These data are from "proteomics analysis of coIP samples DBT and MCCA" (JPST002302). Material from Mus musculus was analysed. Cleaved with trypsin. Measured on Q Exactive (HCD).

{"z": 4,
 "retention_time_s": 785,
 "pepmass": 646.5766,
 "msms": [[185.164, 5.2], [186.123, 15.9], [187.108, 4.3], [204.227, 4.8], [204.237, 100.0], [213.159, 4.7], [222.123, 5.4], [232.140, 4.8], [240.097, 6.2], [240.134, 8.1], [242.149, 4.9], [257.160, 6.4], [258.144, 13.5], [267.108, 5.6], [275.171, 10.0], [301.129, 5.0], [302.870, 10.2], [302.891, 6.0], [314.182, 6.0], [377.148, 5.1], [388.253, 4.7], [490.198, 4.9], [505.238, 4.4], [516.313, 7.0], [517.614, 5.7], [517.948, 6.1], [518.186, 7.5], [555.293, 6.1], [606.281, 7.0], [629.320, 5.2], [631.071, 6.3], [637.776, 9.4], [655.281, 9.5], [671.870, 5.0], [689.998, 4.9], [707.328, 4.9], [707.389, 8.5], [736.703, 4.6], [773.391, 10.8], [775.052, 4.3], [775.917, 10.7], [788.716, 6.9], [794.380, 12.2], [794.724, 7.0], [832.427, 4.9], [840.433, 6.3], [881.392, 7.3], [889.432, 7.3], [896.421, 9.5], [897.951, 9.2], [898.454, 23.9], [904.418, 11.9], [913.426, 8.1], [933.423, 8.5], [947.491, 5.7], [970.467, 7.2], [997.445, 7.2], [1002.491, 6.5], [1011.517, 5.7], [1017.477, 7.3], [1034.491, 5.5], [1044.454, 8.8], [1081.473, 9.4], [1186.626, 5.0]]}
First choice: GKQTM(ox)QVDEHARPQ(deam)TTLEQLQK
Reliability: good, 95%
Molecular formula: C107H179N33O39S
Calculated mass: 2582.2759 Da
Mass error: +0.6 ppm
Explained intensity: 32%
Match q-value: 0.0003
Protein match: 3-ketoacyl-CoA thiolase, mitochondrial (Acaa2, Q8BWT1)
Location: 213-234
Order taken from the database: G1-K2, T4-M5, P13-T16, L17-E18, Q21-K22
Fragment matches:
186.12: b2
257.16: y2-H2O
258.14: y2-NH3
275.17: y2
314.18: b3
377.15: int(QTM(ox))
388.25: y3
490.20: int(M(ox)QVD)
516.31: y4
517.61: y13^3
517.95: y13^3 iso1
671.87: y11^2
690.00: b18^3
707.39: y12^2
775.92: y13^2
840.43: y14^2
889.43: y15-NH3^2
897.95: y15^2
904.42: b8
913.43: b16^2
947.49: y16^2
1011.52: y17^2
1034.49: b18^2
1186.63: y10